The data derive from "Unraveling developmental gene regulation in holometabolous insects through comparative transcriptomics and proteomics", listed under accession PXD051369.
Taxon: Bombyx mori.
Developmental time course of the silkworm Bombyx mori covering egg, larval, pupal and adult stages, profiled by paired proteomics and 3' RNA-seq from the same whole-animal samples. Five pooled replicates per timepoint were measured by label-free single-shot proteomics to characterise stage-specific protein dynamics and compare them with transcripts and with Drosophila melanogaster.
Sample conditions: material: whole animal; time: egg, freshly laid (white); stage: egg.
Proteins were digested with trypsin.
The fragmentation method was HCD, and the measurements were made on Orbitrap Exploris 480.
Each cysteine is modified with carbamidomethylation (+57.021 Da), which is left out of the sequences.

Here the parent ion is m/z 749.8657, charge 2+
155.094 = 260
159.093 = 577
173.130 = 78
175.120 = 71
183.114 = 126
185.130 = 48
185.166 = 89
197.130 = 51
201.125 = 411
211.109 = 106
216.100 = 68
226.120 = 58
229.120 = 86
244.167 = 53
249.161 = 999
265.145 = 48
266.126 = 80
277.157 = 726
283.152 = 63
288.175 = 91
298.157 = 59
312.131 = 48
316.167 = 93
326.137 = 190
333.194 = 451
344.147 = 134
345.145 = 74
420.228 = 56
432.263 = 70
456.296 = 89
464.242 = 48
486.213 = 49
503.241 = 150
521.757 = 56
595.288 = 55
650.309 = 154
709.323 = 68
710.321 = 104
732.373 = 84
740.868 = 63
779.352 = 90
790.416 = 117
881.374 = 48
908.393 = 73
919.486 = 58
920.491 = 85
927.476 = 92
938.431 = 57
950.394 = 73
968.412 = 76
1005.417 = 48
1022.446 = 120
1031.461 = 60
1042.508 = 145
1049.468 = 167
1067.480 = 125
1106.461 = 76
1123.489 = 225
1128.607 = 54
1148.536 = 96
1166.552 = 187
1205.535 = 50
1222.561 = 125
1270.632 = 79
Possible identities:
#1 EVDIN(deam)HGDSVVWK (firm, 99%)
Precursor error: +4.6 ppm | Protein's organism: Bombyx mori | Neutral mass: 1497.717 Da
Fragment annotation: 159.093 [W immonium], 201.125 [a2], 211.109 [b2-H2O], 229.120 [b2], 316.167 [y2-NH3], 326.137 [b3-H2O], 333.194 [y2], 344.147 [b3], 432.263 [y3], 464.242 [y8++], 521.757 [y9++], 709.323 [b6], 740.868 [p-H2O++], 790.416 [y7], 881.374 [b8], 927.476 [y8], 950.394 [b9-H2O], 968.412 [b9], 1042.508 [y9], 1049.468 [b10-H2O], 1067.480 [b10], 1148.536 [b11-H2O], 1166.552 [b11], 1270.632 [y11]